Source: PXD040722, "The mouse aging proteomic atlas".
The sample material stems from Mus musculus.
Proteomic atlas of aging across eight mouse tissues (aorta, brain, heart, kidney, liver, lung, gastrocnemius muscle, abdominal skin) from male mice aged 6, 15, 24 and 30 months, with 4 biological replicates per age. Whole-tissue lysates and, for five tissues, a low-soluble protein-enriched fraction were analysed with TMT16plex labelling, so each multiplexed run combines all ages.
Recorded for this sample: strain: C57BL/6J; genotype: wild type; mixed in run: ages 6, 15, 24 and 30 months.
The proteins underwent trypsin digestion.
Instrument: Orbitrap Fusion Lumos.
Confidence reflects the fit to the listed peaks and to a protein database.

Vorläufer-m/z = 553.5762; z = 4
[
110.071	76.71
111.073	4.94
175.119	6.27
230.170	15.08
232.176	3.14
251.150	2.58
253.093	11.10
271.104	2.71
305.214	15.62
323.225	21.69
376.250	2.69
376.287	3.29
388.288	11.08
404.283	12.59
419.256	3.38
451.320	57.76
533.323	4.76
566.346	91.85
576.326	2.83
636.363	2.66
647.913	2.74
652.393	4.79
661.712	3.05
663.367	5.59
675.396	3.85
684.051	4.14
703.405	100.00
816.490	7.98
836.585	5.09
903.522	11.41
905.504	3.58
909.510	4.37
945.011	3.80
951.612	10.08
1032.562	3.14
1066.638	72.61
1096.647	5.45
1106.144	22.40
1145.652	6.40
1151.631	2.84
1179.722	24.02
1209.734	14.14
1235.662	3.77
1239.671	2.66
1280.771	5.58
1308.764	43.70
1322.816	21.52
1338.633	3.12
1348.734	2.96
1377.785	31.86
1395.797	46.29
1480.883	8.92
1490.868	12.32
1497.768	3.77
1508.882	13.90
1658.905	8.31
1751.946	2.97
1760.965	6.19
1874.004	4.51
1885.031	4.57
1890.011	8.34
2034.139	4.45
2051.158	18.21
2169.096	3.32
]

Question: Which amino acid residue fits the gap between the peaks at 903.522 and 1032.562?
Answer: Taking the difference yields 129.040, in agreement with glutamate (E), residue mass 129.043.

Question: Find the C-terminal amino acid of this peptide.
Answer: Lysine, symbol K.

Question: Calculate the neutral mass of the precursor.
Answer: Using (m/z − 1.00728) × 4, the mass is 2210.276 Da.

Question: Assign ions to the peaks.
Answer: y1 at 451.32, y2 at 566.35, y3 at 703.41, y4 at 816.49, y5 at 903.52, y6 at 1032.56, y7 at 1145.65, b1 at 404.28, b2 at 836.59, b3 at 951.61, b4 at 1066.64, b5 at 1179.72, b6 at 1308.76, b7 at 1395.80, b8 at 1508.88, b10 at 1760.97, b7-H2O at 1377.79, b8-H2O at 1490.87, a1 at 376.29, a6 at 1280.77, a8 at 1480.88, precursor²⁺ at 1106.14, int LH at 251.15, int HD at 253.09, int K[TMTpro]DD at 663.37, imm. H at 110.07, cleaved tag at 305.21, imm. H M+1 at 111.07

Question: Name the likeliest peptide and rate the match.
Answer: [TMTpro]-VK[TMTpro]DDIESLHDK[TMTpro] [99%]

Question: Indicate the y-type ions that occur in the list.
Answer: y1, y2, y3, y4, y5, y6 and y7.

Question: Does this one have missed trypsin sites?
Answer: Yes; the enzyme missed 1, after K2.

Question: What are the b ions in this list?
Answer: b1, b2, b3, b4, b5, b6, b7, b8 and b10.

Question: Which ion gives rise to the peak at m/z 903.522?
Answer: m/z 903.522 is assigned as y5, that is, the last 5 residues (SLHDK), charge 1+.